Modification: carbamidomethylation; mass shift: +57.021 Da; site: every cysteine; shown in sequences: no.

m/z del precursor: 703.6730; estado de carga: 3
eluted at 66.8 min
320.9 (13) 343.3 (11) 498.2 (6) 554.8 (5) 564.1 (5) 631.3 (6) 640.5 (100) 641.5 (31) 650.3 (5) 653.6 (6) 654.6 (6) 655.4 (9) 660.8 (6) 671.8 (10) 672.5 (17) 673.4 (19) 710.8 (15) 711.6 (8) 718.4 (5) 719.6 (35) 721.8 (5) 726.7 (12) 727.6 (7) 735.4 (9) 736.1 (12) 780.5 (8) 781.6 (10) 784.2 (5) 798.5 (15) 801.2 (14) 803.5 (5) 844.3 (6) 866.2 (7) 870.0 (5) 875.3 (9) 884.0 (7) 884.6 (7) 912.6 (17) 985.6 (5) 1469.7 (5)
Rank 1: SNCFYPTLDVNSAPSLPAR
Confidence: 0.99
Chemical formula: C92H141N25O30S
Theoretical neutral mass: 2107.9997 Da
Mass error: -1.2 ppm
Cleavages seen: 8 of 18
Precursor neutral mass: 2107.997 Da
Order not shown by the fragments: S1-F4, P6-L8, D9-V10, S12-A13, S15-L16, P17-R19
Matched peaks:
  640.5 y6
  719.6 y14++
  641.5 y6 isotope
  672.5 b5
  912.6 y9
  710.8 y14-H2O++ or y14-NH3++
  798.5 y8
  801.2 y15++
  320.9 y6++
  726.7 b13-H2O++
  343.3 y3
  781.6 y8-NH3
  655.4 b5-NH3
  735.4 b13++
  780.5 y8-H2O
  884.0 b16++
  1469.7 b13
  564.1 y11++
  784.2 b14++
  554.8 y11-H2O++

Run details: Sample origin: Sus scrofa domesticus. The sample: strain: Pietrain; material: ejaculated spermatozoa; health: mature fertile; fraction: gel band 3; extract: SDS extraction, SDS-PAGE in-gel tryptic digest. Protein cleavage by trypsin. The instrument was LTQ Orbitrap Velos, and the fragmentation method was CID. MS2 resolution: low (0.5 m/z tolerance).